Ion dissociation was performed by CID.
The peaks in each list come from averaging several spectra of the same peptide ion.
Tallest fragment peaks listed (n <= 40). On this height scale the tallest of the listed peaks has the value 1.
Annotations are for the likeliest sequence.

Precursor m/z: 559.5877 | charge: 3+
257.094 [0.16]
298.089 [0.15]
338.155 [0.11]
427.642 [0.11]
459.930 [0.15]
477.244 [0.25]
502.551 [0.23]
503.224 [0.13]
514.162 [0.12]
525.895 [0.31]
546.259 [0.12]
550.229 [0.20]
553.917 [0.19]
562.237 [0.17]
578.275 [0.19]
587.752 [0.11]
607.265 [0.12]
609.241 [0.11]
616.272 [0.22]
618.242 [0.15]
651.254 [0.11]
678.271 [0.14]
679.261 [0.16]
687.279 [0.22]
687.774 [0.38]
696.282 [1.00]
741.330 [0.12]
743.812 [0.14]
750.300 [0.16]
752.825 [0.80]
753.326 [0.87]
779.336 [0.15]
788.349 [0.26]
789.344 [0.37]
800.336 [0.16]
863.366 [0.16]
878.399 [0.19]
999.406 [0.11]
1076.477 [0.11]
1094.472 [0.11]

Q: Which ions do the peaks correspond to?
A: 298.089 = internal-C(cam)H, 477.244 = y(4), 514.162 = internal-C(cam)HTD, 525.895 = y(13)^3, 550.229 = b(9)^2, 553.917 = parent-17^3, 578.275 = y(5), 607.265 = y(10)-18^2, 616.272 = y(10)^2, 687.279 = y(11)-18^2, 687.774 = y(11)-17^2, 696.282 = y(11)^2, 741.330 = y(6), 743.812 = y(12)-18^2, 752.825 = y(12)^2, 753.326 = y(12)^2 isotope, 779.336 = y(13)-18^2, 788.349 = y(13)^2, 878.399 = y(7), 1076.477 = y(9)-18, 1094.472 = y(9)

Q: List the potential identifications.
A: TALC(cam)HTDHYTWSGK
Confidence in the match: 0.99